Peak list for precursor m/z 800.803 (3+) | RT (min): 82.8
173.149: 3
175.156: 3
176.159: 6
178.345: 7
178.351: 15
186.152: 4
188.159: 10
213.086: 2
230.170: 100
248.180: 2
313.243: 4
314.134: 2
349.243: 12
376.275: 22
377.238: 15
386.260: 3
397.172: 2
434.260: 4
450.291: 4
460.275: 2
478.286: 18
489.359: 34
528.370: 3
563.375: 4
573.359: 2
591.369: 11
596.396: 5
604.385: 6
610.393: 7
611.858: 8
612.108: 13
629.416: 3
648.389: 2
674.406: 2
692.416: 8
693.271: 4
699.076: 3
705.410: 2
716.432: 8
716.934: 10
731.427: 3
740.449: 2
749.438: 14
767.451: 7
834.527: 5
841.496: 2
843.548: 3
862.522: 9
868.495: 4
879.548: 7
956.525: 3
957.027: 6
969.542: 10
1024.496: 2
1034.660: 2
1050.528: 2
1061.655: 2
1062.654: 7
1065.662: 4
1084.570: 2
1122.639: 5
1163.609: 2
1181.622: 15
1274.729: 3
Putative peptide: [TMT6plex]-FTLTGLK[TMT6plex]PDTTYDIK[TMT6plex]
Confidence in the match: 0.99
Close rivals: none
PTMs: a TMT 6/10/11-plex tag on the N-terminus, a TMT 6/10/11-plex tag on K7 and a TMT 6/10/11-plex tag on K15
Share of listed intensity explained: 72%
Bonds covered: 14 of 14
Source protein: Receptor-type tyrosine-protein phosphatase F (PTPRF, P10586)
Neutral mass: 2399.387 Da
Peak labels: 230.17 cleaved tag | 489.36 y2 | 376.28 y1 | 478.29 b2 | 1181.62 y8 | 377.24 b1 | 749.44 b5 | 349.24 a1 | 591.37 b3 | 716.93 b9²⁺ M+1 | 969.54 y6 | 862.52 b6 | 716.43 b9²⁺ | 692.42 b4 | 610.39 b7²⁺ | 767.45 y4 | 604.39 y3 | 957.03 b13²⁺ M+1 | 834.53 a6 | 450.29 a2 | 563.38 a3 | 693.27 int. PDTTYD | 868.50 y5 | 629.42 int. TGLK[TMT6plex] | 956.53 b13²⁺ | 731.43 b5-H2O | 528.37 int. GLK[TMT6plex] | 460.28 b2-H2O | 314.13 int. PDT | 1084.57 y7 | 213.09 int. PD | 1163.61 y8-H2O | 573.36 b3-H2O | 674.41 b4-H2O

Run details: The study's record names Homo sapiens and Mus musculus. Recorded for this sample: material: patient-derived xenograft tumor; clinical group: ER-positive breast cancer; fraction: 04. The proteins underwent trypsin digestion. Precursors were fragmented using HCD; instrument: LTQ Orbitrap.